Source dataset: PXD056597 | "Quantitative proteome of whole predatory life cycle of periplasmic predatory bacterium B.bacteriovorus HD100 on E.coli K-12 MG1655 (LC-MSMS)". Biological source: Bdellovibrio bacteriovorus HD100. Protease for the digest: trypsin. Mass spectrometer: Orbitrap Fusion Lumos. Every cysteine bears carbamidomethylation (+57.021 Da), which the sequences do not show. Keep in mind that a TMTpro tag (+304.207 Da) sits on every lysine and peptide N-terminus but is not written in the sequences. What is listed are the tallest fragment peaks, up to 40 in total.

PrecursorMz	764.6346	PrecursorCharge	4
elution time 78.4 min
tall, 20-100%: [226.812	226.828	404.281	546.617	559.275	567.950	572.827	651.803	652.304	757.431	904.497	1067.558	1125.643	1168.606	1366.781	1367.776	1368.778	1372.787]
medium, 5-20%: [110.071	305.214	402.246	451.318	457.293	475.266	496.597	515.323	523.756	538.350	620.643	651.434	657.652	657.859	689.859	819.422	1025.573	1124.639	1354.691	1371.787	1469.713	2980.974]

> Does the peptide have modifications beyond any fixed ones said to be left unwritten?
Yes, the following: oxidation on M5.

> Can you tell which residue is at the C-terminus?
Arginine (R)

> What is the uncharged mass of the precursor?
3054.509 Da, calculated as (m/z − 1.00728) × 4.

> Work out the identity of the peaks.
402.246 y_3 +LNR, 515.323 y_4 +L, 757.431 y_6 +NQ, 904.497 y_7 +F, 1067.558 y_8 +Y, 1168.606 y_9 +T, 1354.691 y_10 +W, 1469.713 y_11 +D, 572.827 b_4++, 689.859 b_6++ +M[Oxidation]S, 567.950 b_9+++ +HAD, 110.071 H immonium, 305.214 tag ion

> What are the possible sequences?
EYKDM[Oxidation]SHADWTYFNQLLNR (confident)